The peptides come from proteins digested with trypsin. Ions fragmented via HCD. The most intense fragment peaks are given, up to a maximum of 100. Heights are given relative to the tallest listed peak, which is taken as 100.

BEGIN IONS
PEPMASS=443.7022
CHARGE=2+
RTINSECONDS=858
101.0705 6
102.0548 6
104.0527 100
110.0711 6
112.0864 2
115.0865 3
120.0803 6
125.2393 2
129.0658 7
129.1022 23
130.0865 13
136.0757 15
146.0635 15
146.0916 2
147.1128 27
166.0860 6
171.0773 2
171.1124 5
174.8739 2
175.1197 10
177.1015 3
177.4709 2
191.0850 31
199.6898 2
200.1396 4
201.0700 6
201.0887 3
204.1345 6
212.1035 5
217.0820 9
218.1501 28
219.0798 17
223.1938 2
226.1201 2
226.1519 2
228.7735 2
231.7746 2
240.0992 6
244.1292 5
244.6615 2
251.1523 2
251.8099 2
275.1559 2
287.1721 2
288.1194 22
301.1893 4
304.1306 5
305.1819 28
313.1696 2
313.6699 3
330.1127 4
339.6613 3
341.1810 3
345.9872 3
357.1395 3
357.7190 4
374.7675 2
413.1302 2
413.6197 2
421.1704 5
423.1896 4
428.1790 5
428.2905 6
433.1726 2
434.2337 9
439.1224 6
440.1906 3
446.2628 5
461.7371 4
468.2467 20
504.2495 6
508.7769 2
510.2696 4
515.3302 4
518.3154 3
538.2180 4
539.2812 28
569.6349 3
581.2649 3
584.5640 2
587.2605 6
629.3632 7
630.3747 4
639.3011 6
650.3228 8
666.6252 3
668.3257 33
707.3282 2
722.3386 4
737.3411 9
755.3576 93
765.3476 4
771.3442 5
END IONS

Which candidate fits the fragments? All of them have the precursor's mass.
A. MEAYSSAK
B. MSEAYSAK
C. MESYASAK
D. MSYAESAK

Candidate B, MSEAYSAK.

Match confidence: 99%
Fragment annotation:
Imm-M: 104.0527
y7: 755.3576
y6: 668.3257
a2: 191.0850
y3: 305.1819
y2: 218.1501
y5: 539.2812
y1: 147.1128
y1-H2O: 129.1022
int(SEA): 288.1194
y4: 468.2467
b2: 219.0798
Imm-Y: 136.0757
y1-NH3: 130.0865
int(SE): 217.0820
y7-H2O: 737.3411
b2-H2O: 201.0700
Imm-E: 102.0548
y2-H2O: 200.1396
b3-H2O: 330.1127
int(EA): 201.0887
y3-H2O: 287.1721